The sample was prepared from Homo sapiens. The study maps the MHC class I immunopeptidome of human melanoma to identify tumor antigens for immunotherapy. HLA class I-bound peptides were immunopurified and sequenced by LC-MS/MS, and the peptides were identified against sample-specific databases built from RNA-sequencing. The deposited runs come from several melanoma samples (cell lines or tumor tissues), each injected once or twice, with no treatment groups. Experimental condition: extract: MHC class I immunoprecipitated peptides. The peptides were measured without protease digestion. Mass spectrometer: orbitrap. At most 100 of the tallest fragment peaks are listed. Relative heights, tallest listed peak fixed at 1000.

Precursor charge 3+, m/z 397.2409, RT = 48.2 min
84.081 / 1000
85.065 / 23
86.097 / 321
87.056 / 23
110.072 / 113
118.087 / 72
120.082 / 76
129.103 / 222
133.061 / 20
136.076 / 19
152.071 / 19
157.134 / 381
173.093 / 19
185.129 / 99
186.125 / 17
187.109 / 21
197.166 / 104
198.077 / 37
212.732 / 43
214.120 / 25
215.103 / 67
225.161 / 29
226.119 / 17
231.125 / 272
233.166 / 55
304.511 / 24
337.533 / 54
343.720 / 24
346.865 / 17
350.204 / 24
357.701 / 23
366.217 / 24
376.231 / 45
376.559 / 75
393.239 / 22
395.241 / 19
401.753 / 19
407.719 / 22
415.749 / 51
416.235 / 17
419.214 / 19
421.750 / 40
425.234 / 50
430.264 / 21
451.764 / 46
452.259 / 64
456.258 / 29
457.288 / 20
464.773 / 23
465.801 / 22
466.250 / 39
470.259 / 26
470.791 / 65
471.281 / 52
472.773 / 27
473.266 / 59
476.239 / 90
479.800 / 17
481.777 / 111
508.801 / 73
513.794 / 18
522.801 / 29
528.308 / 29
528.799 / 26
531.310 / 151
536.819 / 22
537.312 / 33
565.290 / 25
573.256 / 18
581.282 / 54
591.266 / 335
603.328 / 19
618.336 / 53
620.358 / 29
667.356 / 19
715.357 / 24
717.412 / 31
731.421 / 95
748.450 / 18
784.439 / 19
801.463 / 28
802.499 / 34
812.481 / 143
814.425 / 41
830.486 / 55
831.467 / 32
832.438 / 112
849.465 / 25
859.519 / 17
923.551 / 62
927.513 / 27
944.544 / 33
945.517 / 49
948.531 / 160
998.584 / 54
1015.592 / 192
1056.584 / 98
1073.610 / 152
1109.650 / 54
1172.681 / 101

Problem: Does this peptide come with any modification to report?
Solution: The answer is no.

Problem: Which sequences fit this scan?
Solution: KLFDRAKVNV
How sure: 99%

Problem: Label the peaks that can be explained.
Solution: 118.087 [y1+], 343.720 [y6++], 801.463 [y7+], 948.531 [y8+], 531.310 [y9++], 731.421 [b6+], 366.217 [b6++], 859.519 [b7+], 430.264 [b7++], 479.800 [b8++], 536.819 [b9++], 214.120 [y2-H2O+], 215.103 [y2-NH3+], 784.439 [y7-NH3+], 522.801 [y9-NH3++], 225.161 [b2-NH3+], 186.125 [b3-H2O++], 357.701 [b6-NH3++], 421.750 [b7-NH3++], 470.791 [b8-H2O++], 471.281 [b8-NH3++], 528.308 [b9-NH3++], 84.081 [imm(K-NH3)], 86.097 [imm(L/I)], 87.056 [imm(N)], 120.082 [imm(F)]

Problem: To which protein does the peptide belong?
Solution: Ras GTPase-activating-like protein IQGAP1 (IQGAP1, P46940), residues 1634 to 1643.

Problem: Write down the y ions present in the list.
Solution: y1, y6, y7, y8 and y9.

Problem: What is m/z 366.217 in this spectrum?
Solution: Identity of m/z 366.217: b6++ - the first 6 residues (KLFDRA), charge 2+.